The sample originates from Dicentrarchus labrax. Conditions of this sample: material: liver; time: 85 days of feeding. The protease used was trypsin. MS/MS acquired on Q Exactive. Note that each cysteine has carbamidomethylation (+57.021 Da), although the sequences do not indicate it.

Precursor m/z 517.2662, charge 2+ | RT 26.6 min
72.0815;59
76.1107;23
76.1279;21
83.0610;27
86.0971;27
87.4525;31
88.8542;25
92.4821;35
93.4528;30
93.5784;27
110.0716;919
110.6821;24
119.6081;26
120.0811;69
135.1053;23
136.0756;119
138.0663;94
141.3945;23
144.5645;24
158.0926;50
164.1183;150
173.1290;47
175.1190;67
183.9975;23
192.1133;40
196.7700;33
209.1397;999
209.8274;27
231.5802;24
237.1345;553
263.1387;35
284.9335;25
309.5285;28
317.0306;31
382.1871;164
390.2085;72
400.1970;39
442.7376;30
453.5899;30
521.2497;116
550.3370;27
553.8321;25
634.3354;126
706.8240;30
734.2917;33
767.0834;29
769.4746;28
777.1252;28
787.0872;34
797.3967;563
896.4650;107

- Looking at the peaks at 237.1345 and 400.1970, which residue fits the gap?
  Measured gap 163.0625 versus residue mass 163.0633: a match to tyrosine (Y).

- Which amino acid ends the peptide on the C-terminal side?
  That is arginine (R).

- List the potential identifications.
  HVYLMASGR, probability 0.99

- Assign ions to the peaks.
  - imm(V), 72.08
- imm(L/I), 86.10
- imm(H), 110.07
- imm(Y), 136.08
- y1-NH3+, 158.09
- y1+, 175.12
- a2+, 209.14
- b2+, 237.13
- internal-VY, 263.14
- b3-H2O+, 382.19
- y4+, 390.21
- b3+, 400.20
- y5+, 521.25
- y6+, 634.34
- y7+, 797.40
- y8+, 896.47

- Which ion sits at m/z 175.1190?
  m/z 175.1190 represents y1+, namely the last residue (R), charge 1+.

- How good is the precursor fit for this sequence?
  Compared with the calculated m/z (517.2660), the error amounts to +0.4 ppm.